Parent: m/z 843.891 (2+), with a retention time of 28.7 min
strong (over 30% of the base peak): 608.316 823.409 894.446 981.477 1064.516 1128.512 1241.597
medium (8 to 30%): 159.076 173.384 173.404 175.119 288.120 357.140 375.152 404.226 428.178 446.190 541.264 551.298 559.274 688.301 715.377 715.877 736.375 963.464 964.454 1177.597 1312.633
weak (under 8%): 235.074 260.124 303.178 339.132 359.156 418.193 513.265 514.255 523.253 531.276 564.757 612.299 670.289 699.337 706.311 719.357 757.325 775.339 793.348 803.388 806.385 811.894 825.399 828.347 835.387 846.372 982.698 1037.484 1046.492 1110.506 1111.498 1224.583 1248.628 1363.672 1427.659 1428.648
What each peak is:
981.477 y9
1128.512 y10
823.409 y7
894.446 y8
1064.516 y10-CH4SO
608.316 y5
1241.597 y11
428.178 b5-H2O
1177.597 y11-CH4SO
404.226 y3
446.190 b5
736.375 y6
541.264 b6-H2O
1312.633 y12
559.274 b6
357.140 b4-H2O
159.076 b2
963.464 y9-H2O
288.120 int. ATD
964.454 y9-NH3
175.119 y1
688.301 b7-H2O
551.298 y4
375.152 b4
706.311 b7
303.178 y2
1110.506 y10-H2O
1427.659 y13
1363.672 y13-CH4SO
1248.628 y12-CH4SO
531.276 a6
564.757 y10^2
846.372 b9-H2O
806.385 y7-NH3
835.387 precursor-NH3^2
811.894 precursor-CH4SO^2
418.193 a5
793.348 b8
359.156 int. ATDA
235.074 int. M(+15.99)S
260.124 b3
612.299 y11-H2O^2
Possible sequences:
#1 SATDALM(+15.99)SASQGFTQR (confidence 99%)
Modifications: oxidation on M7 | Molecular formula: C68H111N21O27S | Explained intensity: 86% | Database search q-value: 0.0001 | From protein: Chaperone protein DnaK (dnaK, A0A0D8FY77) | Taxon: Ferrimicrobium acidiphilum | Observed mass: 1685.767 Da | Residues the ladder does not order: S1-A2

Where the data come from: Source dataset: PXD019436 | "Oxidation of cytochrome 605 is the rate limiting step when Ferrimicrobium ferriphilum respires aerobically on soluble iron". The origin of the sample is Ferrimicrobium acidiphilum DSM 19497. Recorded for this sample: run type: fraction series; strain: DSM 19497; material: cells; fraction: basic reverse phase fraction 11. Proteins were cut into peptides with trypsin. MS instrument: Orbitrap Fusion | fragmentation: HCD.